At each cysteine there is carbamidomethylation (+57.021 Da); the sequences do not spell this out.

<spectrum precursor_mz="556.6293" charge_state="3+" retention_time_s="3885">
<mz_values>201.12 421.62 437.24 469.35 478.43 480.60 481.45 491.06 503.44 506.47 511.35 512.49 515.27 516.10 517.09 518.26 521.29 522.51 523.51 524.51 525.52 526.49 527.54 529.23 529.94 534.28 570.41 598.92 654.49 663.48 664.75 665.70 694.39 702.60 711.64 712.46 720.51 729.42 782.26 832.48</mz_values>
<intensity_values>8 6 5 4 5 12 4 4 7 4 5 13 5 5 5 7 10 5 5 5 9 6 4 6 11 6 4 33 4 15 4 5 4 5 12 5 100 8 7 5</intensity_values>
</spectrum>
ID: DINEGALLLPHFNSK
Estimated confidence: firm
Modifications: none
Chemical formula: C75H118N20O23
Monoisotopic mass: 1666.8679 Da
Precursor error: -1.1 ppm
Intensity explained: 52%
Bonds covered: 5 of 14
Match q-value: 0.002
Observed mass: 1666.866 Da
Cleavage: one end was not made by the enzyme
Assignments: 201.12: a(2)+; 480.60: y(13)+++; 529.23: b(5)+; 570.41: y(10)++; 598.92: y(11)++; 663.48: y(12)++; 711.64: y(13)-H2O++; 720.51: y(13)++; 729.42: y(6)+

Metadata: Sample conditions: organism: Mus musculus gut microbiota; material: stool; treatment: 15N-labelled diet; mixture: labelled sample plus unlabelled day 0 reference. Cleavage enzyme: trypsin. How were the spectra acquired? On LTQ Orbitrap Elite, using CID. The fragment scans are low resolution (about ±0.5 m/z).